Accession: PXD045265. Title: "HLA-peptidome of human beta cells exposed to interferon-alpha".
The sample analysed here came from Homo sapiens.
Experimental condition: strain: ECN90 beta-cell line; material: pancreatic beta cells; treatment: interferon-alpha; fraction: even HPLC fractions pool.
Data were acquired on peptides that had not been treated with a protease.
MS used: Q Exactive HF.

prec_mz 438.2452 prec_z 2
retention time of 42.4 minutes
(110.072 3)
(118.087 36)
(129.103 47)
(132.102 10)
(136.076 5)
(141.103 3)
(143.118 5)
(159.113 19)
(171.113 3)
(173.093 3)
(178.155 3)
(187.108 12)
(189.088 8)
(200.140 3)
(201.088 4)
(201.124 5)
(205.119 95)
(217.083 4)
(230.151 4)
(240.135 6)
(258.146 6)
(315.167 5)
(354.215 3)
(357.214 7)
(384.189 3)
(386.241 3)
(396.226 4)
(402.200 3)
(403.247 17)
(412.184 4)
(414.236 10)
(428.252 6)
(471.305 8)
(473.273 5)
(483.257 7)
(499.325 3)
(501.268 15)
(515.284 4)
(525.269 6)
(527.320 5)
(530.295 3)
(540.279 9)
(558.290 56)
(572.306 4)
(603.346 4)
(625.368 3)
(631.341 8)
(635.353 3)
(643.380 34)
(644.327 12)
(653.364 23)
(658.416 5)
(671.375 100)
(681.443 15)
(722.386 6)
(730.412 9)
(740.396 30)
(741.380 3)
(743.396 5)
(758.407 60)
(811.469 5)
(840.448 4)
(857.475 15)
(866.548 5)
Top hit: KEGSVGLSV (confidence 99%)
Elemental formula: C37H66N10O14
Calculated monoisotopic mass: 874.4760 Da
Explained intensity: 66%
Backbone bonds with an ion: 7 of 8
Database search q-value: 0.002
Protein's organism: Homo sapiens
Precursor neutral mass: 874.476 Da
Residues whose order the peaks leave open: K1-E2
Fragment annotation:
118.087	y1
143.118	int GL-CO
171.113	int GL
187.108	y2-H2O
201.124	int LS
205.119	y2
230.151	a2
240.135	b2-H2O
258.146	b2
315.167	b3
357.214	y4-H2O
384.189	b4-H2O
402.200	b4
473.273	a5
483.257	b5-H2O
501.268	b5
530.295	a6
540.279	b6-H2O
558.290	b6
643.380	a7
653.364	b7-H2O
671.375	b7
730.412	a8
740.396	b8-H2O
741.380	b8-NH3
758.407	b8